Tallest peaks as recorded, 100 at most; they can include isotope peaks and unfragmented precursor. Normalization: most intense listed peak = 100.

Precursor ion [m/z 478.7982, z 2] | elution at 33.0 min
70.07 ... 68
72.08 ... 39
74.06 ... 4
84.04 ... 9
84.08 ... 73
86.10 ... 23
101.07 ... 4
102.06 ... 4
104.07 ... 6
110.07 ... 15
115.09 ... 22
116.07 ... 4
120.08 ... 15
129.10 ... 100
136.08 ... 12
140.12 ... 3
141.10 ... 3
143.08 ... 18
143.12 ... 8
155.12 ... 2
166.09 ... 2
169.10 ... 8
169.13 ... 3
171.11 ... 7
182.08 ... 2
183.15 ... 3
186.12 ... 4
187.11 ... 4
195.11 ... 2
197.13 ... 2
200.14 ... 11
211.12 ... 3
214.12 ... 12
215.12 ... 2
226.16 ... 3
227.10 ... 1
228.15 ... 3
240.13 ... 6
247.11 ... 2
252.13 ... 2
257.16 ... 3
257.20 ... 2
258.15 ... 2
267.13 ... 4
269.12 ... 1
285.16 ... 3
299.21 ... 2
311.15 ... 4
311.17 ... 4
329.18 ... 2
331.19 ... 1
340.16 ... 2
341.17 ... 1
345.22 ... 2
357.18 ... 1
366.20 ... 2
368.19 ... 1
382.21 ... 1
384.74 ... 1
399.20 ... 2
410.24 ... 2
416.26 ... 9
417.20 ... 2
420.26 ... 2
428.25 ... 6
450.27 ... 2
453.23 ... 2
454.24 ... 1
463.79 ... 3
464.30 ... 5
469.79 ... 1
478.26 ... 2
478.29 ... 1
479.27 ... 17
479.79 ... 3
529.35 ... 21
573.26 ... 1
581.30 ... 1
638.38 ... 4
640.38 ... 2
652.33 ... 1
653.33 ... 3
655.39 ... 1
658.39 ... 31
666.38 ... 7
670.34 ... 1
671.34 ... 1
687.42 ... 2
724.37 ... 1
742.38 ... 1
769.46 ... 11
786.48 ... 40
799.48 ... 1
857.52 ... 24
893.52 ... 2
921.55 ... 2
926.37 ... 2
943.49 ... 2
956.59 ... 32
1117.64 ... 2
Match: VAKEIARAV
Estimated confidence: very high
Formula: C42H77N13O12 | Theoretical neutral mass: 955.5815 Da | Precursor mass error: +0.4 ppm | Cleavages seen: 8 of 8 | Protein match: Protein CutA (CUTA, O60888) | Protein's organism: Homo sapiens | Measured neutral mass: 955.582 Da
Annotation:
mz,ion
345.22,y3
416.26,y4
529.35,y5
658.39,y6
786.48,y7
857.52,y8
171.11,b2
299.21,b3
428.25,b4
384.74,b7^2
420.26,b8^2
640.38,y6-H2O
769.46,y7-NH3
410.24,b4-H2O
143.12,a2
469.79,precursor-H2O^2
956.59,precursor
311.17,int AKE-H2O
329.18,int AKE
72.08,imm. V
84.04,imm. E-H2O
84.08,imm. K-NH3
86.10,imm. L/I
102.06,imm. E

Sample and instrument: The study's record names Homo sapiens and Human immunodeficiency virus 1. Sample details: strain: CD4.221-C*12:02; material: B lymphoblastoid cells; treatment: HIV-1 NL4-3 PolV472A infection; genotype: virus Pol V472A mutant; time: 3 days post infection; extract: HLA class I peptides (W6/32 immunoprecipitation); fraction: even fraction pool. There was no protease digestion in this experiment. MS/MS acquired on Q Exactive HF.